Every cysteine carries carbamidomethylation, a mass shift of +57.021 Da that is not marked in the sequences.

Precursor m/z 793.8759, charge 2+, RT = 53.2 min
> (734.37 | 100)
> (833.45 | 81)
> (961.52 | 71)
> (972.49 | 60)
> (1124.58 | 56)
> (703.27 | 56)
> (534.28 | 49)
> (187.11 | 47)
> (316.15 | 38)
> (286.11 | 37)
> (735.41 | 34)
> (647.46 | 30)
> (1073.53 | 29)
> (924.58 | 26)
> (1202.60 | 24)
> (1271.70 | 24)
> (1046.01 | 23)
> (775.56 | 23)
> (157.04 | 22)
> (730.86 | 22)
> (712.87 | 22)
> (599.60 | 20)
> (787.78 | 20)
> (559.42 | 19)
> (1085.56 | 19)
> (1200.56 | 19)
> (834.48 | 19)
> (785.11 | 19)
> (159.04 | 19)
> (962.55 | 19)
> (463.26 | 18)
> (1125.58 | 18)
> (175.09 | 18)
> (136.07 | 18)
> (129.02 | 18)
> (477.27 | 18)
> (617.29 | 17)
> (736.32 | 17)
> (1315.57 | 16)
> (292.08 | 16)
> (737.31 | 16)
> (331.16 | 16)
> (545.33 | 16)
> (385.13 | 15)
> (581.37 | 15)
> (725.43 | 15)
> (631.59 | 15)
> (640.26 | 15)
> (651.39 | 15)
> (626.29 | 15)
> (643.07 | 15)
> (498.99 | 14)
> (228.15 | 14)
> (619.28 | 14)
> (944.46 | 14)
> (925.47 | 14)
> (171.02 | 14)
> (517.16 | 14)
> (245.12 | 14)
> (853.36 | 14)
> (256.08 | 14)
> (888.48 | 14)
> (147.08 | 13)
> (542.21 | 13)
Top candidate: GEEFYQVSLGGSASR
Confidence in the match: very strong
PTMs: none
Elemental formula: C68H103N19O25
Calculated monoisotopic mass: 1585.7372 Da
Mass error: -0.0 ppm
Cleavages seen: 10 of 14
Order not fixed by the main ion series: G1-E2, G11-S14
Labelled peaks: y1 +R (175.09), y5 (477.27), y6 +G (534.28), y7 +L (647.46), y8 +S (734.37), y9 +V (833.45), y10 +Q (961.52), y11 +Y (1124.58), y12 +F (1271.70), b2 +GE (187.11), b3 +E (316.15), b4 +F (463.26), b5 +Y (626.29), b7 +QV (853.36), y1-H2O (157.04), y2-NH3 (245.12), y10-NH3 (944.46), a2 (159.04), prec-H2O²⁺ (785.11), Y immonium (136.07), y8 M+1 (735.41), y9 M+1 (834.48), y10 M+1 (962.55), y11 M+1 (1125.58)

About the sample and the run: The protease used was trypsin. MS/MS on Orbitrap Fusion, fragmentation by HCD. Fragments were measured at unit resolution, so match them within 0.5 m/z.